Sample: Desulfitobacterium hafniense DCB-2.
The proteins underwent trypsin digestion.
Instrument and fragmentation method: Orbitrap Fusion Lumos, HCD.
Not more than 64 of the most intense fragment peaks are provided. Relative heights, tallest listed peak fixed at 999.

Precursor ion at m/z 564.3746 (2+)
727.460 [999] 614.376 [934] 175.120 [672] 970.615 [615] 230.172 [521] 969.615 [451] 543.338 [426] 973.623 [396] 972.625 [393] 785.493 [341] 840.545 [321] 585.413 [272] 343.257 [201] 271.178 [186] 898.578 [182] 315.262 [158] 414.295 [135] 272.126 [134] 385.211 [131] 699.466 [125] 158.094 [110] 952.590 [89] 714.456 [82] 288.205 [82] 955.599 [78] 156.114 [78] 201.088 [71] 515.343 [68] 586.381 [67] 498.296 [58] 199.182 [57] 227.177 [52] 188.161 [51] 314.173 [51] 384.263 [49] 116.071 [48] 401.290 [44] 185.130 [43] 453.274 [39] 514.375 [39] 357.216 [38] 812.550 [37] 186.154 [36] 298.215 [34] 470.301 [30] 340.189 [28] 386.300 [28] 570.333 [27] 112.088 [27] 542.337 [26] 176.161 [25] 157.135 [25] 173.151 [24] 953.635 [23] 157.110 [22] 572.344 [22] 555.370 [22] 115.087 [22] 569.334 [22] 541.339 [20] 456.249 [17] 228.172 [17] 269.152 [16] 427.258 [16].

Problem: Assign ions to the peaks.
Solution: 175.120 = y1 +R; 288.205 = y2 +L; 401.290 = y3 +I; 514.375 = y4 +L; 585.413 = y5 +A; 714.456 = y6 +E; 785.493 = y7 +A; 343.257 = b1 +(tmt)-L; 414.295 = b2 +A; 543.338 = b3 +E; 614.376 = b4 +A; 727.460 = b5 +L; 840.545 = b6 +I; 953.635 = b7 +L; 157.110 = y1-H2O; 158.094 = y1-NH3; 271.178 = y2-NH3; 384.263 = y3-NH3; 315.262 = a1; 386.300 = a2; 515.343 = a3; 586.381 = a4; 699.466 = a5; 812.550 = a6; 555.370 = p-H2O^2; 157.135 = internal AL-CO; 185.130 = internal AL; 199.182 = internal LI-CO; 201.088 = internal AE; 227.177 = internal LI; 272.126 = internal AEA; 298.215 = internal ALI; 314.173 = internal EAL; 385.211 = internal AEAL; 427.258 = internal EALI; 112.088 = imm. R-NH3; 230.172 = cleaved tag

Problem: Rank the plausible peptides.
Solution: (tmt)-LAEALILR
Match probability: 0.99